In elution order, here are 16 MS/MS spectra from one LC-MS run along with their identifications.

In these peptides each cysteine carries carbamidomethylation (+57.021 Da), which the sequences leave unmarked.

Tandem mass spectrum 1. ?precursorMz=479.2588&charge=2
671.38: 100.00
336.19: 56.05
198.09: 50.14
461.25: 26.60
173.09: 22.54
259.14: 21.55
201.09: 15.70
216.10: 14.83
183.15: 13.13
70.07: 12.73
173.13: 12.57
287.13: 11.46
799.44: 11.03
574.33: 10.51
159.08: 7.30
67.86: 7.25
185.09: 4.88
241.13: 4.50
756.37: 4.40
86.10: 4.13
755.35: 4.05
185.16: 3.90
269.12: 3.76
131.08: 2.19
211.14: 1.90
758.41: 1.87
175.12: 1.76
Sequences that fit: {"GTGAPIATNR": "99%"}
Ions assigned: 175.12 [y1+ +R] | 461.25 [y4+ +ATN] | 574.33 [y5+ +I] | 671.38 [y6+ +P] | 336.19 [y6++] | 799.44 [y8+ +GA] | 159.08 [b2+ +GT] | 216.10 [b3+ +G] | 287.13 [b4+ +A] | 198.09 [b3-H2O+] | 269.12 [b4-H2O+] | 131.08 [a2+] | 259.14 [a4+] | 173.09 [internal-AT] | 183.15 [internal-PI-CO] | 211.14 [internal-PI] | 70.07 [imm P] | 86.10 [imm L/I]

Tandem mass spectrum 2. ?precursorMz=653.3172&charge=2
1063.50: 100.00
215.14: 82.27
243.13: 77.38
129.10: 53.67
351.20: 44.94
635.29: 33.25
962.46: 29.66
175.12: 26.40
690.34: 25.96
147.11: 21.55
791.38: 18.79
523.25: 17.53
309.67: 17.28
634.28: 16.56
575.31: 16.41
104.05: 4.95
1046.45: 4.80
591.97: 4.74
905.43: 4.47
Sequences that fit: {"IETGNTDESLAR": "99%"}
Ions assigned: 175.12 [y1+ +R] | 575.31 [y5+] | 690.34 [y6+ +D] | 791.38 [y7+ +T] | 905.43 [y8+ +N] | 962.46 [y9+ +G] | 1063.50 [y10+ +T] | 243.13 [b2+ +IE] | 1046.45 [y10-NH3+] | 523.25 [y10-H2O++] | 215.14 [a2+]

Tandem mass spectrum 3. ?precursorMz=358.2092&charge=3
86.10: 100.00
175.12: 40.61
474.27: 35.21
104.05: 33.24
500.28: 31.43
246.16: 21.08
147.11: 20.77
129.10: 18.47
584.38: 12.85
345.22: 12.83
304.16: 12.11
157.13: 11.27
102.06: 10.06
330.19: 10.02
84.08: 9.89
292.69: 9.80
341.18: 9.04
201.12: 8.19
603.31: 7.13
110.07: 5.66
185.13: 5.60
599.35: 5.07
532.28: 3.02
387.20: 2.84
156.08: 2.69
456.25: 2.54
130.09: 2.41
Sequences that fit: {"TRELVEVAR": "99%"}
Ions assigned: 175.12 [y1+ +R] | 246.16 [y2+ +A] | 345.22 [y3+ +V] | 474.27 [y4+ +E] | 387.20 [b3+ +TRE] | 500.28 [b4+ +L] | 599.35 [b5+ +V] | 456.25 [y4-H2O+] | 86.10 [imm L/I] | 102.06 [imm E]

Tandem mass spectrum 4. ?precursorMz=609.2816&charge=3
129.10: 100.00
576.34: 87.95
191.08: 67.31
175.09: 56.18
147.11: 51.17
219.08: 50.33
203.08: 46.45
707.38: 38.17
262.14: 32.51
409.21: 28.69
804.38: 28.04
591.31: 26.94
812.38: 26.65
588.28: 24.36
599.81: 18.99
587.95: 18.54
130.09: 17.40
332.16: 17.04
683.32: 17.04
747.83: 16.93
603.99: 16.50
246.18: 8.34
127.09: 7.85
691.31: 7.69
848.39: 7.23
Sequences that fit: {"M[+15.9949]ALEGKDDNEMGTTAVK": "90%"}
Ions assigned: 147.11 [y1+ +K] | 246.18 [y2+ +V] | 576.34 [y6+] | 707.38 [y7+ +M] | 683.32 [y13++] | 747.83 [y14++ +E] | 804.38 [y15++ +L] | 219.08 [b2+ +M[+15.9949]A] | 332.16 [b3+ +L] | 129.10 [y1-H2O+] | 130.09 [y1-NH3+] | 812.38 [b8-CH4SO+] | 191.08 [a2+] | 587.95 [precursor-CH4SO+++] | 588.28 [precursor-CH4SO+++ isotope]

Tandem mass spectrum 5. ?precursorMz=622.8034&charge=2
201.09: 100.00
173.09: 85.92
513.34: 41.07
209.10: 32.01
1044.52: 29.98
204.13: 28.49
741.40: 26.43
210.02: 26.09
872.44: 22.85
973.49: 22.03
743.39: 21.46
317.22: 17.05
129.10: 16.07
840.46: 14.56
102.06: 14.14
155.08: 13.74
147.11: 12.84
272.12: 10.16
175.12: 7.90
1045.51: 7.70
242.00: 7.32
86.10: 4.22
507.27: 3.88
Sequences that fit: {"AEATEDDPVLGK": "99%"}
Ions assigned: 147.11 [y1+ +K] | 204.13 [y2+ +G] | 317.22 [y3+ +L] | 513.34 [y5+ +PV] | 743.39 [y7+ +DD] | 872.44 [y8+ +E] | 973.49 [y9+ +T] | 1044.52 [y10+ +A] | 201.09 [b2+ +AE] | 272.12 [b3+ +A] | 129.10 [y1-H2O+] | 173.09 [a2+] | 86.10 [imm L/I] | 102.06 [imm E]

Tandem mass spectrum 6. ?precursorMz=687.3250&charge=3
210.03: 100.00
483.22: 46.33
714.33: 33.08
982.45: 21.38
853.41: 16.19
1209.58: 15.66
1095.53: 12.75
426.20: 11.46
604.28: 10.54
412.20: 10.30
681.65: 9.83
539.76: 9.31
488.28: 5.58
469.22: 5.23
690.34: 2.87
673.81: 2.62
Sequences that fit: {"GRFESHHNIEYSDEALR": "90%"}
Ions assigned: 488.28 [y4+] | 690.34 [y6+ +SD] | 853.41 [y7+ +Y] | 982.45 [y8+ +E] | 1095.53 [y9+ +I] | 1209.58 [y10+ +N] | 673.81 [y11++ +H] | 714.33 [b6+] | 426.20 [b7++ +H] | 483.22 [b8++ +N] | 539.76 [b9++ +I] | 604.28 [b10++ +E] | 681.65 [precursor-NH3+++]

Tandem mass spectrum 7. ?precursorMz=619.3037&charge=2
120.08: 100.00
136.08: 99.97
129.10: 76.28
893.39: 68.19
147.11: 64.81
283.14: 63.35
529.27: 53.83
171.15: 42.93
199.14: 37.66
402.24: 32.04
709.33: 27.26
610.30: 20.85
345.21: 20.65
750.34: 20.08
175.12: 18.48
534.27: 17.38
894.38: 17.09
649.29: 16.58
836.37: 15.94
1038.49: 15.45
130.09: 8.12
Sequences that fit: {"SRGLDCFGPTK": "90%"}
Ions assigned: 147.11 [y1+ +K] | 345.21 [y3+ +PT] | 402.24 [y4+ +G] | 709.33 [y6+ +CF] | 529.27 [b5+] | 836.37 [b7+ +CF] | 893.39 [b8+ +G] | 129.10 [y1-H2O+] | 130.09 [y1-NH3+] | 610.30 [precursor-H2O++] | 120.08 [imm F]

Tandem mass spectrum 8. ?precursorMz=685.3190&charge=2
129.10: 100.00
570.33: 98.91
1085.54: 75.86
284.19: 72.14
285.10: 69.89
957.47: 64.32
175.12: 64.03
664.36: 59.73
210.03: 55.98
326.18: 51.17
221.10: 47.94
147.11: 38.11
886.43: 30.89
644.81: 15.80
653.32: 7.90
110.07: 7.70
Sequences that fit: {"M[+15.9949]HQAYSNVFTR": "90%"}
Ions assigned: 175.12 [y1+ +R] | 1085.54 [y9+] | 285.10 [b2+ +M[+15.9949]H] | 221.10 [b2-CH4SO+] | 653.32 [precursor-CH4SO++] | 110.07 [imm H]

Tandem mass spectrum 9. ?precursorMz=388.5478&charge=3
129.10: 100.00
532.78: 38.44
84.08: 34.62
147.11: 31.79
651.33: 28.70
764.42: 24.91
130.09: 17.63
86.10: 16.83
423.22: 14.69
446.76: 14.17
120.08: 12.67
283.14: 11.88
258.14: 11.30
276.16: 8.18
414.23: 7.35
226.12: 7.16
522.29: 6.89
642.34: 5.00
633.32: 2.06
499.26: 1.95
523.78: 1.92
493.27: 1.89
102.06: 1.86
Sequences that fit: {"VGDKIEVFEK": "99%"}
Ions assigned: 147.11 [y1+ +K] | 276.16 [y2+ +E] | 423.22 [y3+ +F] | 522.29 [y4+ +V] | 651.33 [y5+ +E] | 764.42 [y6+ +I] | 446.76 [y7++ +K] | 532.78 [y9++ +GD] | 642.34 [b6+] | 130.09 [y1-NH3+] | 258.14 [y2-H2O+] | 633.32 [y5-H2O+] | 523.78 [y9-H2O++] | 129.10 [a2+] | 414.23 [internal-GDKI] | 84.08 [imm K-NH3] | 86.10 [imm L/I] | 102.06 [imm E] | 120.08 [imm F]

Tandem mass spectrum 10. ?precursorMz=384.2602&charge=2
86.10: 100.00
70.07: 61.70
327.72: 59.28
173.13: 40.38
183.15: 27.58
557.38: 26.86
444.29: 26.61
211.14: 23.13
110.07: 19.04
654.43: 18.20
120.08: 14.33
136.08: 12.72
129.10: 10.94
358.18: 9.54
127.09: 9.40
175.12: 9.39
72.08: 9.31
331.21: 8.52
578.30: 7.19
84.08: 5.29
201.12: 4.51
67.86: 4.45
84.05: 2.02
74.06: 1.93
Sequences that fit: {"IPLIVGR": "98%"}
Ions assigned: 175.12 [y1+ +R] | 331.21 [y3+ +VG] | 444.29 [y4+ +I] | 557.38 [y5+ +L] | 654.43 [y6+ +P] | 327.72 [y6++] | 211.14 [b2+ +IP] | 183.15 [a2+] | 70.07 [imm P] | 72.08 [imm V] | 86.10 [imm L/I]

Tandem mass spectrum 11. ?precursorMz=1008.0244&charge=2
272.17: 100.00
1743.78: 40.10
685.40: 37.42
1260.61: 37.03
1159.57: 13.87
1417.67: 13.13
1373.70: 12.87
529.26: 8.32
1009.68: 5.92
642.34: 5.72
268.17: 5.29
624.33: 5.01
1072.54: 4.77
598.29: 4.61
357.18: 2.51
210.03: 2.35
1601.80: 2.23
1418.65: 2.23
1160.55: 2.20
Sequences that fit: {"ATIQDLITSGSQDPNKAQK": "90%"}
Ions assigned: 685.40 [y6+] | 1072.54 [y10+] | 1159.57 [y11+ +S] | 1260.61 [y12+ +T] | 1373.70 [y13+ +I] | 1601.80 [y15+ +DL] | 529.26 [b5+] | 642.34 [b6+ +L] | 268.17 [b3-H2O+] | 624.33 [b6-H2O+] | 357.18 [internal-IQD]

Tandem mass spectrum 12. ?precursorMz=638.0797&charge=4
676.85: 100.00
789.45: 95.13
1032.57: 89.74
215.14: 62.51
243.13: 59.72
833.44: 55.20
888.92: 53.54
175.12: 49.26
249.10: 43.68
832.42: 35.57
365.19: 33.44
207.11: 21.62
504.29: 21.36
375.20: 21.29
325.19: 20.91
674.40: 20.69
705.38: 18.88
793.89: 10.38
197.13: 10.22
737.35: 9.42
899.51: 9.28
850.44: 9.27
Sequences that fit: {"QHVPVLVNEDM[+15.9949]VGHKLGEFAGTR": "90%"}
Ions assigned: 175.12 [y1+ +R] | 737.35 [y7+] | 850.44 [y8+ +L] | 888.92 [y16++] | 365.19 [b3+ +QHV] | 674.40 [b6+ +PVL] | 832.42 [y8-H2O+] | 249.10 [b2-NH3+]

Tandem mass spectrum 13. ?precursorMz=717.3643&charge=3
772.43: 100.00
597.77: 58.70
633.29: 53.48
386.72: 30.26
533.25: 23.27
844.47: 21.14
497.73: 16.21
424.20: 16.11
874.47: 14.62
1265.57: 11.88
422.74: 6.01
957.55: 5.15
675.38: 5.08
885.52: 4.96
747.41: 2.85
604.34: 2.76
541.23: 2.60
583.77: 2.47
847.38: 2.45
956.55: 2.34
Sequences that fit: {"IACHVHEFAEALPAASWLK": "90%"}
Ions assigned: 604.34 [y5+] | 675.38 [y6+ +A] | 772.43 [y7+ +P] | 386.72 [y7++] | 885.52 [y8+ +L] | 956.55 [y9+ +A] | 847.38 [b7+] | 424.20 [b7++] | 497.73 [b8++ +F] | 533.25 [b9++ +A] | 597.77 [b10++ +E] | 1265.57 [b11+ +A] | 633.29 [b11++]

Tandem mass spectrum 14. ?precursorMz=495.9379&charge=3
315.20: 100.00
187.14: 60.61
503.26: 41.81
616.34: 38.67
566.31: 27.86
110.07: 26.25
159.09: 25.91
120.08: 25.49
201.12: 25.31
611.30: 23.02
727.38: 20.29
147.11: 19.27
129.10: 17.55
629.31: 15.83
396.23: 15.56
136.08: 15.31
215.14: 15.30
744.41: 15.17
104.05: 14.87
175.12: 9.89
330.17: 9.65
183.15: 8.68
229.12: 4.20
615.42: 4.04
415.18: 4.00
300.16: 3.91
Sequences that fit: {"TLDIDAIQLGMPAK": "99%"}
Ions assigned: 147.11 [y1+ +K] | 315.20 [y3+ +PA] | 503.26 [y5+ +GM] | 616.34 [y6+ +L] | 744.41 [y7+ +Q] | 215.14 [b2+ +TL] | 330.17 [b3+ +D] | 629.31 [b6+ +IDA] | 129.10 [y1-H2O+] | 201.12 [y2-NH3+] | 727.38 [y7-NH3+] | 611.30 [b6-H2O+] | 187.14 [a2+] | 229.12 [internal-LD] | 300.16 [internal-IDA] | 415.18 [internal-DIDA] | 104.05 [imm M]

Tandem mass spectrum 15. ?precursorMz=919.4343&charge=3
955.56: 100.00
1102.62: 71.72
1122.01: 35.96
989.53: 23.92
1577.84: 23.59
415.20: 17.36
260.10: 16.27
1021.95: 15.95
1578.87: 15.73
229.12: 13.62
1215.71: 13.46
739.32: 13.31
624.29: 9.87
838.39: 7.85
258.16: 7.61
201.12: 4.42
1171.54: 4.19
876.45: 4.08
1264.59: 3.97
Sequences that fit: {"VEWVSLGGGIHFTGEDYAVDAFCAR": "90%"}
Ions assigned: 624.29 [y5+] | 739.32 [y6+ +D] | 838.39 [y7+ +V] | 1021.95 [y19++] | 1122.01 [y21++ +SL] | 1171.54 [y22++ +V] | 1264.59 [y23++ +W] | 229.12 [b2+ +VE] | 415.20 [b3+ +W] | 201.12 [a2+]

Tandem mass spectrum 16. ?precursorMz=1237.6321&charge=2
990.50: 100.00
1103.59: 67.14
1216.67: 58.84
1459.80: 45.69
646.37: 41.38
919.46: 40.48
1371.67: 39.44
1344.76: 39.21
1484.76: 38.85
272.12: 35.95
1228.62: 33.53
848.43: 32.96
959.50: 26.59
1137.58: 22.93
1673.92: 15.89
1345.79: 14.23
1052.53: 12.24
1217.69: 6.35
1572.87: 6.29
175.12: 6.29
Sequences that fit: {"AEAVADDETLDKLIAASDAVMVAR": "90%"}
Ions assigned: 175.12 [y1+ +R] | 646.37 [y6+] | 848.43 [y8+ +SD] | 919.46 [y9+ +A] | 990.50 [y10+ +A] | 1103.59 [y11+ +I] | 1216.67 [y12+ +L] | 1344.76 [y13+ +K] | 1459.80 [y14+ +D] | 1572.87 [y15+ +L] | 1673.92 [y16+ +T] | 959.50 [y18++ +DE] | 1052.53 [y20++ +AD] | 1137.58 [y22++ +AV] | 272.12 [b3+ +AEA] | 1371.67 [b13+] | 1484.76 [b14+ +I] | 1228.62 [precursor-H2O++]

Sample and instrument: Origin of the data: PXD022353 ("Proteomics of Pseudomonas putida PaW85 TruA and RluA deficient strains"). Species of origin: Pseudomonas putida KT2440. The study asks how loss of the tRNA pseudouridine synthases TruA or RluA changes the proteome of Pseudomonas putida, in relation to an elevated mutation frequency. Wild-type, truA deletion and rluA deletion strains were grown in three independent cultures each to mid-log phase and compared by label-free whole-cell proteomics. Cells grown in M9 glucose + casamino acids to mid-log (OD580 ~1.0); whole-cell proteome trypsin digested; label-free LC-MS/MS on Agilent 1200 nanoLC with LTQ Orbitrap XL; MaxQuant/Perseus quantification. Sample conditions: strain: PaW85 (KT2440 isogenic); material: whole cells; genotype: truA deletion; medium: M9 glucose + casamino acids; time: mid-log phase. The proteins were cleaved with trypsin. Instrument of acquisition: LTQ Orbitrap XL.